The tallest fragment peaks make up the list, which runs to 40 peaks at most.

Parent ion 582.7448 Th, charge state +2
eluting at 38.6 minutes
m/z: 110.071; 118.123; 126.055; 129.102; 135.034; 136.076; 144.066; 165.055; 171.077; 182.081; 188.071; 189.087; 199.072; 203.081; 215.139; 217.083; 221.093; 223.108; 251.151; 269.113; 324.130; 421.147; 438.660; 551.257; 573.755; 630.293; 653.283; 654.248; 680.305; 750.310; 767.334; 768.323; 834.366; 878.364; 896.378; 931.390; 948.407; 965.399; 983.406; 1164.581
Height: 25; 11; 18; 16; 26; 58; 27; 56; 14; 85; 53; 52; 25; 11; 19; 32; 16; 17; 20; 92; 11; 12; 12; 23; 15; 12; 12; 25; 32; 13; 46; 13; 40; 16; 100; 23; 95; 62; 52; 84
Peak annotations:
- y1, 182.081
- y2, 269.113
- y7, 834.366
- y8, 948.407
- b2, 217.083
- b6, 654.248
- b7, 767.334
- b8, 896.378
- b9, 983.406
- y5-H2O, 630.293
- b2-H2O, 199.072
- b7-NH3, 750.310
- b8-H2O, 878.364
- b9-H2O, 965.399
- a2, 189.087
- internal-HL, 251.151
- internal-GEH, 324.130
- H immonium, 110.071
- Y immonium, 136.076
Call: DTNGEHLESY (secure)
Mods: none
Molecular formula: C48H69N13O21
Calculated monoisotopic mass: 1163.4731 Da
Protein: Zinc finger FYVE domain-containing protein 9 (ZFYVE9, O95405)
Protein's organism: Homo sapiens
Measured neutral mass: 1163.475 Da

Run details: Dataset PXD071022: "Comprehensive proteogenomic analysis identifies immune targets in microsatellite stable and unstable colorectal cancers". The sample comes from Homo sapiens. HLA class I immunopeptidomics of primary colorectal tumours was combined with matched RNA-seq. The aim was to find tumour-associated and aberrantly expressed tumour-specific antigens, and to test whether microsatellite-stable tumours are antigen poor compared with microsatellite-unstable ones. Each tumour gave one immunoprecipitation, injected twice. Sample conditions: material: primary tumor tissue (large intestine); clinical group: colorectal adenocarcinoma; extract: HLA class I peptides (W6/32 immunoprecipitation). Take into account that no protease digestion was applied to these peptides. Measurements were performed with Orbitrap Ascend as the instrument.